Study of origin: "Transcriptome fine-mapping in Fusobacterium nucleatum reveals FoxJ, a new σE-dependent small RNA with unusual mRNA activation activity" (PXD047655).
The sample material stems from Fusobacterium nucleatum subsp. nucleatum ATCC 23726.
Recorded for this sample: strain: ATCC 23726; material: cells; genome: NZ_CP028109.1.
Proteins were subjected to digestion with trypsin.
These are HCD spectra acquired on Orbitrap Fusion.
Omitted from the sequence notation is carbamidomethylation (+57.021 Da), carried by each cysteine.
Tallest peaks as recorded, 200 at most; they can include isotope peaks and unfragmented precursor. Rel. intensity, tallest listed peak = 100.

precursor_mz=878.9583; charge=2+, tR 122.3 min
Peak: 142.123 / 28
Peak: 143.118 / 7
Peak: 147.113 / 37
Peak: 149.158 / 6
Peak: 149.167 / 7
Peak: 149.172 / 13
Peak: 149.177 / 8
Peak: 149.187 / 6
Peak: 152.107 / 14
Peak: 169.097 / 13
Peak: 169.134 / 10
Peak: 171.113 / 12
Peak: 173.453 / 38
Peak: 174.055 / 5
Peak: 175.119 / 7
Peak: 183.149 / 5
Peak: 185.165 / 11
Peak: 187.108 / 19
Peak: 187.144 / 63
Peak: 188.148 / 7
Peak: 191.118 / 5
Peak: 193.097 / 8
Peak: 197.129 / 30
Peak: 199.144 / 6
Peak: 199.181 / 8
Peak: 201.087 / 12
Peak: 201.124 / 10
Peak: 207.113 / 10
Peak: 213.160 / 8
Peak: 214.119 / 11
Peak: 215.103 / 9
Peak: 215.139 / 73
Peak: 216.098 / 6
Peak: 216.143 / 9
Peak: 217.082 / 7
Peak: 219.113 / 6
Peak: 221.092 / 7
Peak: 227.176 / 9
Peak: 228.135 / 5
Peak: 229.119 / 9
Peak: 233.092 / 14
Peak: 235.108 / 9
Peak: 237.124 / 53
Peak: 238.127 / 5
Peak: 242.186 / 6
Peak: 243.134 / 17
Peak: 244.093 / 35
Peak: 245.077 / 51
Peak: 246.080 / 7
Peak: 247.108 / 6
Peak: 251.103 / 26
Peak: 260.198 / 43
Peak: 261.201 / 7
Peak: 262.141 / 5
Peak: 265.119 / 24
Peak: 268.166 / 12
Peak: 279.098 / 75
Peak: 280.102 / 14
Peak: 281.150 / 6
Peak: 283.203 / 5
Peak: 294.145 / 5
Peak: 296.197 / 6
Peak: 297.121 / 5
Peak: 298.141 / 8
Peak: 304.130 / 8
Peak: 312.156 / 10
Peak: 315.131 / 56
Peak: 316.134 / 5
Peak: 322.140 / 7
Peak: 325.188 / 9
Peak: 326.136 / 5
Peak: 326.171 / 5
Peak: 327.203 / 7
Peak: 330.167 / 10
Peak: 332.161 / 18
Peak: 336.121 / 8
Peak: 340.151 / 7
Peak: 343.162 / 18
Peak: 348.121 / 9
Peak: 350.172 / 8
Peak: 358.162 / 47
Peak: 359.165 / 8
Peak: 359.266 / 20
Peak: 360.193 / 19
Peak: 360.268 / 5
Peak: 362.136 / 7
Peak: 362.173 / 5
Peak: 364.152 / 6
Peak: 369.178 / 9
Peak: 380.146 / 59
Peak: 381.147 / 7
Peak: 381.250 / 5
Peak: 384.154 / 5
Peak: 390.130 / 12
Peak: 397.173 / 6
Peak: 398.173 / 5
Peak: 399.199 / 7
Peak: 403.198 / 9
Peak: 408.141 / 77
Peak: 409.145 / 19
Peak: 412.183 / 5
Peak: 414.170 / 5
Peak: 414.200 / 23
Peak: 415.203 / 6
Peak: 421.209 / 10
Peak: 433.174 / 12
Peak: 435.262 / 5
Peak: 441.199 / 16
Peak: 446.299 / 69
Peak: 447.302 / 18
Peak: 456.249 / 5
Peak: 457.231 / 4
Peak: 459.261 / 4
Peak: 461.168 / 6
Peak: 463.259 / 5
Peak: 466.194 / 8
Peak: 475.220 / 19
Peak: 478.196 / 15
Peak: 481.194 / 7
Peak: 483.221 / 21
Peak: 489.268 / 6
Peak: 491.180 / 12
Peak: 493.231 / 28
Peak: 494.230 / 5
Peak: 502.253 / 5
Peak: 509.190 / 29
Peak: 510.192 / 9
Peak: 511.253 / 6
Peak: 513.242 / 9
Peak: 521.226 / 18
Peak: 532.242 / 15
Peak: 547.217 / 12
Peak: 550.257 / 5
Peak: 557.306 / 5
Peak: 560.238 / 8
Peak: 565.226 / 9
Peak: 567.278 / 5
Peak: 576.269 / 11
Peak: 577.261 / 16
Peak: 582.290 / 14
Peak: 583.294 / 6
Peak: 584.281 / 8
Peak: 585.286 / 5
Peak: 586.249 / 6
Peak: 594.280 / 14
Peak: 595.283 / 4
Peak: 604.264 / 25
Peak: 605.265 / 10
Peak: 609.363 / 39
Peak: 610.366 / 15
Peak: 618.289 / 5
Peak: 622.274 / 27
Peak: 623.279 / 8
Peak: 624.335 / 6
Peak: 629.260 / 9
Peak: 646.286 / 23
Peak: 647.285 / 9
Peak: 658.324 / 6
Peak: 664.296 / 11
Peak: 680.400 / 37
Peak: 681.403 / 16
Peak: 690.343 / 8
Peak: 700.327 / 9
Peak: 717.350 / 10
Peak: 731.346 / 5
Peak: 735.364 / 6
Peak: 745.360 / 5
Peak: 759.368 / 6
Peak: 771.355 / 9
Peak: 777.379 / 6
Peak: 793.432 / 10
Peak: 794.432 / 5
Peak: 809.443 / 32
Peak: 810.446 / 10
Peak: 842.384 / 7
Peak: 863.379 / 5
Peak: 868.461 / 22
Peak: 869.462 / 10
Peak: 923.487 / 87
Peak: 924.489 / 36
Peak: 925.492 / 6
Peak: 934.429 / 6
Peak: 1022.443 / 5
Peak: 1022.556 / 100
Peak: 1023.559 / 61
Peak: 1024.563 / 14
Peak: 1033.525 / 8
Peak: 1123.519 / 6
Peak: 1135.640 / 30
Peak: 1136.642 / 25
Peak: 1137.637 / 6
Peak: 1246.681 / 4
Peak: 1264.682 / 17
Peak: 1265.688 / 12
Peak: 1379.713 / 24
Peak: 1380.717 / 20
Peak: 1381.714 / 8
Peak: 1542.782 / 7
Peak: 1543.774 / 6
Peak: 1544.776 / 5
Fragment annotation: 147.113 y1, 187.144 a2, 188.148 a2 isotope, 197.129 b2-H2O, 215.139 b2, 216.143 b2 isotope, 242.186 y2-H2O, 260.198 y2, 261.201 y2 isotope, 297.121 int. NEA-H2O, 304.130 int. AYS-H2O, 315.131 int. NEA, 316.134 int. NEA isotope, 322.140 int. AYS, 327.203 int. IVN, 332.161 int. YSV-H2O, 340.151 int. DEI-H2O, 343.162 int. VNE, 350.172 int. YSV, 358.162 int. DEI, 359.165 int. DEI isotope, 359.266 y3, 360.193 b3-H2O, 360.268 y3 isotope, 362.136 int. TYD-H2O, 364.152 int. EAY, 380.146 int. TYD, 381.147 int. TYD isotope, 390.130 int. YDE-H2O, 408.141 int. YDE, 409.145 int. YDE isotope, 414.200 int. VNEA, 415.203 int. VNEA isotope, 421.209 int. AYSV, 446.299 y4, 447.302 y4 isotope, 456.249 int. EIVN, 457.231 int. DEIV, 463.259 int. YSVI, 475.220 b4-H2O, 478.196 int. NEAY, 493.231 b4, 494.230 b4 isotope, 509.190 int. TYDE, 510.192 int. TYDE isotope, 521.226 int. YDEI, 594.280 a5, 595.283 a5 isotope, 604.264 b5-H2O, 605.265 b5-H2O isotope, 609.363 y5, 610.366 y5 isotope, 622.274 b5, 623.279 b5 isotope, 624.335 y11-NH3++, 680.400 y6, 681.403 y6 isotope, 717.350 b6-H2O, 735.364 b6, 809.443 y7, 810.446 y7 isotope, 923.487 y8, 924.489 y8 isotope, 925.492 y8 2nd isotope, 1022.556 y9, 1023.559 y9 isotope, 1024.563 y9 2nd isotope, 1135.640 y10, 1136.642 y10 isotope, 1137.637 y10 2nd isotope, 1246.681 y11-H2O, 1264.682 y11, 1265.688 y11 isotope, 1379.713 y12, 1380.717 y12 isotope, 1381.714 y12 2nd isotope, 1542.782 y13, 1543.774 y13 isotope, 1544.776 y13 2nd isotope
Putative peptide: LTYDEIVNEAYSVIK, probability 99%
Formula: C80H125N17O27; Monoisotopic mass: 1755.8931 Da; Species: Fusobacterium nucleatum; Observed mass: 1755.902 Da; Order taken from the database: L1-T2